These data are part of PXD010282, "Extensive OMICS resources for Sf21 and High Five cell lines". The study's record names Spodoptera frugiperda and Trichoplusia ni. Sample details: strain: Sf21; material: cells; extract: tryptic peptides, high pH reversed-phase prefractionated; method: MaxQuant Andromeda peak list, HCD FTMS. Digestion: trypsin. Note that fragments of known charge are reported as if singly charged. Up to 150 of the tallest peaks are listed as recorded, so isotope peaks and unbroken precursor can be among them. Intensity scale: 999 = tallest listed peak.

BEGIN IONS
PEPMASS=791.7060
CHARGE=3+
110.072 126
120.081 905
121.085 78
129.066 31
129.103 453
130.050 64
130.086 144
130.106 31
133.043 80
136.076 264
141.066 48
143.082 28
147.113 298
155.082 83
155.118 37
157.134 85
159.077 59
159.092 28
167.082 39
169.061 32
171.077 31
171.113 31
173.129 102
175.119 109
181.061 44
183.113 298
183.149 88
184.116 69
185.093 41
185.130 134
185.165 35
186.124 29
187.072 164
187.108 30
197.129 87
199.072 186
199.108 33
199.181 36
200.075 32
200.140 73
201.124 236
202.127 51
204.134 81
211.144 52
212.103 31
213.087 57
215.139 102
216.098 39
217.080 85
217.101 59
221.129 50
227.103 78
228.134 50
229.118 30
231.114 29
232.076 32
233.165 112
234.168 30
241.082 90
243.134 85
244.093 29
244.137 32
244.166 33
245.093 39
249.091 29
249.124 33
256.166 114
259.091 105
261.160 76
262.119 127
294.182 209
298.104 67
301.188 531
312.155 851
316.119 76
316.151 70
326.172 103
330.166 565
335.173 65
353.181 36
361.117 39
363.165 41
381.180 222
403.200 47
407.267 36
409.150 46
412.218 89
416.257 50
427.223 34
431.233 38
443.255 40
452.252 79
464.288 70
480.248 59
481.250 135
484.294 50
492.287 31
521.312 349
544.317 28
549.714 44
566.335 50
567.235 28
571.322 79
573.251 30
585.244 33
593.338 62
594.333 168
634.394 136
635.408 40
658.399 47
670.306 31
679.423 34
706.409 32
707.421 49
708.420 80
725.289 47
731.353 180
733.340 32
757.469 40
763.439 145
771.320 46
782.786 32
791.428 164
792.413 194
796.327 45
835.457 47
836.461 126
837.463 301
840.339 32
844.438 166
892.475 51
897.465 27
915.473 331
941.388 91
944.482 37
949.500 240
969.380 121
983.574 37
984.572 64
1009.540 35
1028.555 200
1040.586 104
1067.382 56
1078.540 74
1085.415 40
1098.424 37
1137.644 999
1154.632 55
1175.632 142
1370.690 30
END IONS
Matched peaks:
| m/z | ion |
|---|---|
| 147.113 | y1 +K |
| 484.294 | y4 +HTV |
| 571.322 | y5 +S |
| 731.353 | y6 +C[Carbamidomethyl] |
| 844.438 | y7 +I |
| 915.473 | y8 +A |
| 1028.555 | y9 +L |
| 1175.632 | y10 +F |
| 262.119 | b2 +FN |
| 409.150 | b3 +M[Oxidation] |
| 725.289 | b6 +TSQ |
| 796.327 | b7 +A |
| 1085.415 | b9 +C[Carbamidomethyl]E |
| 129.103 | y1-18 |
| 130.086 | y1-17 |
| 897.465 | y8-18 |
| 245.093 | b2-17 |
| 1067.382 | b9-18 |
| 361.117 | AC[Carbamidomethyl]E internal |
| 110.072 | immonium H |
| 120.081 | immonium F |
| 133.043 | immonium C(cam) |
| 121.085 | immonium F M+1 |
| 130.106 | y1-18 M+1 |
Candidate: FNM[Oxidation]TSQAC[Carbamidomethyl]ELFLAIC[Carbamidomethyl]SHTVK
Confidence: 0.99
Calculated monoisotopic mass: 2372.0963 Da | Precursor error: -0.1 ppm | Explained intensity: 23% | Bonds covered: 13 of 19 | Order not fixed by the main ion series: F1-N2, T4-Q6, C8-E9, H17-V19